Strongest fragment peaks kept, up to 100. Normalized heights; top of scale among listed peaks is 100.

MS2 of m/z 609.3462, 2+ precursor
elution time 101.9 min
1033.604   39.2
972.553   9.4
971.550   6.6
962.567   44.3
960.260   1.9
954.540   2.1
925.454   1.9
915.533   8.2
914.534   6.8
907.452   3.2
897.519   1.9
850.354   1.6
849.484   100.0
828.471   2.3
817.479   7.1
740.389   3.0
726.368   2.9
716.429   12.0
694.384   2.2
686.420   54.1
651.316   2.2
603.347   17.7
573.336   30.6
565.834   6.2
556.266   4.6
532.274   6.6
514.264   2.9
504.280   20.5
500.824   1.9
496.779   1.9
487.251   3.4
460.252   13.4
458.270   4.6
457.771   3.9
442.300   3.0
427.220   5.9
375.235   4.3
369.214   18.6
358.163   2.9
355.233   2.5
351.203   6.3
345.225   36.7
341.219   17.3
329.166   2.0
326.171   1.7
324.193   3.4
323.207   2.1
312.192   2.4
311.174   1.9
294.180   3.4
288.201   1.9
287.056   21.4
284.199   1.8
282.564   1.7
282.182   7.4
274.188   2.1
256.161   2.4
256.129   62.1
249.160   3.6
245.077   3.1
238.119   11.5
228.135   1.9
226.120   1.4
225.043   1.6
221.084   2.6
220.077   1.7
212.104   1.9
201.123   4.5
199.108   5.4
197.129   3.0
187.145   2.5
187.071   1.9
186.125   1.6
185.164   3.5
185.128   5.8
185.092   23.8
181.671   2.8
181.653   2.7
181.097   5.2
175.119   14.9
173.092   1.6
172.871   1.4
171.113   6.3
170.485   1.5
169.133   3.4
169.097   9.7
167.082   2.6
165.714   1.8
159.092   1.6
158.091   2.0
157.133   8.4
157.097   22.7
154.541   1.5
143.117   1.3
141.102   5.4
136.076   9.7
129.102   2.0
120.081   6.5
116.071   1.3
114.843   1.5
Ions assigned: y1 +R at 175.119; y2 +L at 288.201; y3 +G at 345.225; y4 +D at 460.252; y5 +L at 573.336; y6 +L at 686.420; y7 +Y at 849.484; y8 +L at 962.567; y9 +A at 1033.604; y10 2+ +P at 565.834; b2 +SP at 185.092; b3 +A at 256.129; b4 +L at 369.214; b5 +Y at 532.274; y1-NH3 at 158.091; b2-H2O at 167.082; b3-H2O at 238.119; b4-H2O at 351.203; b5-H2O at 514.264; a2 at 157.097; a3 at 228.135; a4 at 341.219; a5 at 504.280; internal-PA-CO at 141.102; internal-GL-CO at 143.117; internal-AL-CO at 157.133; internal-PA at 169.097; internal-GL at 171.113; internal-AL at 185.128; internal-PAL at 282.182; imm. Y at 136.076
Candidate: SPALYLLDGLR, probability 99%
Formula: C56H92N14O16 | Theoretical neutral mass: 1216.6816 Da | Share of listed intensity explained: 70% | Cleavages seen: 10 of 10 | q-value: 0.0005 | Protein: Diacylglycerol acyltransferase/mycolyltransferase Ag85A (fbpA, P9WQP3) | Organism: Mycobacterium tuberculosis | Measured neutral mass: 1216.678 Da | Specificity: one end was not made by the enzyme | Order taken from the database: none

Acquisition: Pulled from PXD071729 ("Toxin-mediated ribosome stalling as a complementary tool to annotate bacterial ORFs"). The biological material was derived from Mycobacterium tuberculosis H37Rv. Proteins were cut into peptides with trypsin. For these measurements the instrument was Orbitrap Eclipse.